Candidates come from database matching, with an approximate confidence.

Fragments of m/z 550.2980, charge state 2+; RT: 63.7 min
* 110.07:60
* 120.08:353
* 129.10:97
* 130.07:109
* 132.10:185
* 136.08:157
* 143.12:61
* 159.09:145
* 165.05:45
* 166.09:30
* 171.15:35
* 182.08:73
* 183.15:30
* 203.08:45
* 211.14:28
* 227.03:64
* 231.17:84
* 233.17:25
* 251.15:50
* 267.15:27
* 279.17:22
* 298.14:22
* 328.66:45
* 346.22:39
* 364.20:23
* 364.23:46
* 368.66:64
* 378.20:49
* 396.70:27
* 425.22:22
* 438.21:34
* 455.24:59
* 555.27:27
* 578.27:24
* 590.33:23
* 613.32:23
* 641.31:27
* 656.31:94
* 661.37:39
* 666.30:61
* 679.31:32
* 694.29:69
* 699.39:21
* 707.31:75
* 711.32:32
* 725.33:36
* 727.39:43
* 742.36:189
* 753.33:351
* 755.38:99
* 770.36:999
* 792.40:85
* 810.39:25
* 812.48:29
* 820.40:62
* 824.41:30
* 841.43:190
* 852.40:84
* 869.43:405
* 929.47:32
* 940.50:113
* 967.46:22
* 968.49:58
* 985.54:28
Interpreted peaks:
* 132.10 = y1 +L
* 231.17 = y2 +V
* 985.54 = y8
* 455.24 = b4
* 770.36 = b6 +WE
* 869.43 = b7 +V
* 968.49 = b8 +V
* 438.21 = b4-NH3
* 753.33 = b6-NH3
* 852.40 = b7-NH3
* 742.36 = a6
* 841.43 = a7
* 940.50 = a8
* 656.31 = int PSRWE
* 755.38 = int PSRWEV
* 159.09 = W immonium
Possible identities:
1. NPSRWEVVL, 0.99
PTMs: none; Monoisotopic mass: 1098.5822 Da; Explained intensity: 56%; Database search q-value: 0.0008; Precursor neutral mass: 1098.581 Da

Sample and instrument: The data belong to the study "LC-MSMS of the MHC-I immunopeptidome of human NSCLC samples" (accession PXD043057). Species sampled: Homo sapiens. Conditions of this sample: material: lung tumor tissue; clinical group: non-small cell lung carcinoma; extract: MHC class I immunoprecipitation (W6/32), eluted peptides. Enzyme field: none; sample not digested. MS/MS acquired on orbitrap.